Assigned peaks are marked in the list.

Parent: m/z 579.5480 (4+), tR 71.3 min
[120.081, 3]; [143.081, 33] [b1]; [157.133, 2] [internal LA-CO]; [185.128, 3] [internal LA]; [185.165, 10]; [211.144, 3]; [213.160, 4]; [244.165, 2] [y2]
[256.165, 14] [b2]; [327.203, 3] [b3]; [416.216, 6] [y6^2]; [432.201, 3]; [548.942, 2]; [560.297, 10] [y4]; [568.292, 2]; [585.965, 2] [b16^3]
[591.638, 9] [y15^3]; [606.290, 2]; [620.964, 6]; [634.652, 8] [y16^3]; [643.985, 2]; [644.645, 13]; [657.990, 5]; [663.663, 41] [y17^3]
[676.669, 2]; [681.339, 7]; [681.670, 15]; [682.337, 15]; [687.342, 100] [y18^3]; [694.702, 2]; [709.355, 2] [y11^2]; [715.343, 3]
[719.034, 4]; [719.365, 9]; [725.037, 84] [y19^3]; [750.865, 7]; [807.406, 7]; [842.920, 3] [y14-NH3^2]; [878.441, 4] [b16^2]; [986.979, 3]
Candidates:
* [Carbamyl]-VLASEAGARVVC[Carbamidomethyl]LDRDC[Carbamidomethyl]RPK: 85%
Theoretical neutral mass: 2314.1634 Da; Intensity explained: 72%; Bonds covered: 9 of 19; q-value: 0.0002; From protein: Coatomer subunit alpha (LOC113495443, A0A7E5VNQ1); Protein positions: 581-600; Order not shown by the fragments: A6-R9, V10-D14, R15-D16, C17-R18, P19-K20

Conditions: Sample origin: Trichoplusia ni. Sample details: strain: High Five cells; material: purified recombinant human UBR4/KCMF1/CALM1 complex with copurified insect proteins; extract: HisTrap affinity and size-exclusion purification. Proteins were digested with trypsin. Fragment spectra were generated by HCD and measured on Orbitrap Exploris 480.